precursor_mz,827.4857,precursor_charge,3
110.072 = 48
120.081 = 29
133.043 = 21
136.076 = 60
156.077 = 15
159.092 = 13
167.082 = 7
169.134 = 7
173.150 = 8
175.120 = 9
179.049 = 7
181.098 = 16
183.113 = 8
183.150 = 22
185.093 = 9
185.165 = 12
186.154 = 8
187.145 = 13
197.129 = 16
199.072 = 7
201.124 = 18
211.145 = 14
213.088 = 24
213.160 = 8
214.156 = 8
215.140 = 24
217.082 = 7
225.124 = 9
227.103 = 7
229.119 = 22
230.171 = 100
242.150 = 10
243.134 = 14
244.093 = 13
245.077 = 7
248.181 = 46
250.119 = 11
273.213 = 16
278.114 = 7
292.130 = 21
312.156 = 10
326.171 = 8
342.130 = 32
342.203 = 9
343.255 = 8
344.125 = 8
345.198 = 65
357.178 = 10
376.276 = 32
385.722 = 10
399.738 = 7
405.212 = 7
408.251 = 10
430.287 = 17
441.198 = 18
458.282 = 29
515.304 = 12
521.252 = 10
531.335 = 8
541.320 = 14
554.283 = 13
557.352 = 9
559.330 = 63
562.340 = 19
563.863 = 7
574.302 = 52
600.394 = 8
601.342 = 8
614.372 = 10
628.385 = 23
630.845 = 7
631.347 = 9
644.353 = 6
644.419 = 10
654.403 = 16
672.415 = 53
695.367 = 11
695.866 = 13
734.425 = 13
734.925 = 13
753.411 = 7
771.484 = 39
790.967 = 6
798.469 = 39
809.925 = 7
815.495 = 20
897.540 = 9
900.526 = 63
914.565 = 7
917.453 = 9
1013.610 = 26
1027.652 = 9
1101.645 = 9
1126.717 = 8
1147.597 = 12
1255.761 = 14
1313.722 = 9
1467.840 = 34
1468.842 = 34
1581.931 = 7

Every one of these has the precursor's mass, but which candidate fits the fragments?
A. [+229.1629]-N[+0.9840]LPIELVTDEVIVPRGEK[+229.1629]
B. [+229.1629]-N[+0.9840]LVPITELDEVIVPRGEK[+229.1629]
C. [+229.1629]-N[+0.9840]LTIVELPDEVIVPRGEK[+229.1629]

(C)

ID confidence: 0.99
Peaks accounted for: {"y(1)": 376.276, "y(3)": 562.340, "y(5)": 815.495, "y(5)++": 408.251, "y(6)": 914.565, "y(7)": 1027.652, "y(8)": 1126.717, "y(8)++": 563.863, "y(9)": 1255.761, "y(9)++": 628.385, "y(11)": 1467.840, "y(11)++": 734.425, "y(12)++": 790.967, "b(1)": 345.198, "b(2)": 458.282, "b(3)": 559.330, "b(4)": 672.415, "b(5)": 771.484, "b(6)": 900.526, "b(7)": 1013.610, "y(5)-NH3": 798.469, "y(5)-NH3++": 399.738, "y(6)-NH3": 897.540, "b(3)-H2O": 541.320, "b(4)-H2O": 654.403, "a(2)": 430.287, "a(3)": 531.335, "a(4)": 644.419, "int(LPD)": 326.171, "int(PDE)": 342.130, "int(IVE)": 342.203, "int(PDEV)": 441.198, "int(PDEVI)": 554.283, "intact tag": 230.171, "y(11)++ 13C": 734.925, "y(11) 13C": 1468.842}